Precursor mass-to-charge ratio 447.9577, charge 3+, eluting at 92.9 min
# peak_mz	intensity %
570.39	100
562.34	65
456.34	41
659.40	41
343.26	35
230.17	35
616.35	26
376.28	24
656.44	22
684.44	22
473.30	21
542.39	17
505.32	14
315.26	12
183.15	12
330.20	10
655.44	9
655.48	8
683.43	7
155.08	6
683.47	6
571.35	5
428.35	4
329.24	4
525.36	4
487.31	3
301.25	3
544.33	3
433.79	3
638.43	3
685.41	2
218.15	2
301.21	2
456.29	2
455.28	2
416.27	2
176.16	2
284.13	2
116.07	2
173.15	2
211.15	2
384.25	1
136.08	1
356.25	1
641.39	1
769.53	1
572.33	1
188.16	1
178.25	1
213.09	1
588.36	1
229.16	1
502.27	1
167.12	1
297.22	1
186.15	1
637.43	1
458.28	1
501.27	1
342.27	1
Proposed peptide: (tmt)-LLNIPGEK(tmt)
Estimated probability: 99%
Mods: a TMT 6/10/11-plex tag on the N-terminus and a TMT 6/10/11-plex tag on K8; Theoretical neutral mass: 1340.8433 Da; Precursor error: +5.9 ppm; Explained intensity: 72%; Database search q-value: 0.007; Neutral mass: 1340.851 Da; Residues whose order the peaks leave open: none
Peak annotations:
155.08  int PG
183.15  int IP-CO
211.15  int IP
230.17  whole tag
284.13  int PGE
315.26  a1
330.20  y4++
343.26  b1
376.28  y1
428.35  a2
456.34  b2
487.31  y2-H2O
505.32  y2
542.39  a3
544.33  y3-H2O
562.34  y3
570.39  b3
641.39  y4-H2O
655.48  a4
659.40  y4
683.47  b4

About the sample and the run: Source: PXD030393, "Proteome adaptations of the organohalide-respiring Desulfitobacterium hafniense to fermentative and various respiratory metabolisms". Sample: Desulfitobacterium hafniense DCB-2. The proteins were cleaved with trypsin. Run on Orbitrap Fusion Lumos, fragmented with HCD.